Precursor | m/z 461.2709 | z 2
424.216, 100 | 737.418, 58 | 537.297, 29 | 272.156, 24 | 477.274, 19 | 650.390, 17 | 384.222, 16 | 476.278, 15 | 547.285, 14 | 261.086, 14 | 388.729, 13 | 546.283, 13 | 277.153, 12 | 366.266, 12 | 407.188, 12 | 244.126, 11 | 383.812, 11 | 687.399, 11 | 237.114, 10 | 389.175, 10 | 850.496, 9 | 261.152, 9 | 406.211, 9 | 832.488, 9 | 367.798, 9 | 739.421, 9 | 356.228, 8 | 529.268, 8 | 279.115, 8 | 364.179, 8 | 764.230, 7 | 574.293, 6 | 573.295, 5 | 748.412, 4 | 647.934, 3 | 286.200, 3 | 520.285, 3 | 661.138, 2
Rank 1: ALSLIYNK - confident, 99%
Chemical formula: C43H72N10O12
Monoisotopic mass: 920.5331 Da
Backbone bonds with an ion: 6 of 7
Protein match: Maltose/maltodextrin-binding periplasmic protein (malE, P0AEX9)
Location: 138-145
Measured neutral mass: 920.527 Da
Stretches of unproven order: N7-K8
Ion assignments:
* 261.152 = y2
* 424.216 = y3
* 537.297 = y4
* 650.390 = y5
* 737.418 = y6
* 850.496 = y7
* 272.156 = b3
* 244.126 = y2-NH3
* 407.188 = y3-NH3
* 520.285 = y4-NH3
* 832.488 = y7-H2O
* 277.153 = int IY

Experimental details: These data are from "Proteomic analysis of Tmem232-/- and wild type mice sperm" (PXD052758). Species sampled: Mus musculus. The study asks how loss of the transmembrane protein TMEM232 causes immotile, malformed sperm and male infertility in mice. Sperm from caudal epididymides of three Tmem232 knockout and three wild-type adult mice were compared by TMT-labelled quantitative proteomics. The sample: material: sperm from caudal epididymis; time: 8 weeks old; multiplexed genotypes: Tmem232 knockout and wild type. The proteins had been digested by trypsin. The instrument was timsTOF Pro. Multiply charged fragments may be listed at their singly charged m/z, since the data were charge-deconvoluted.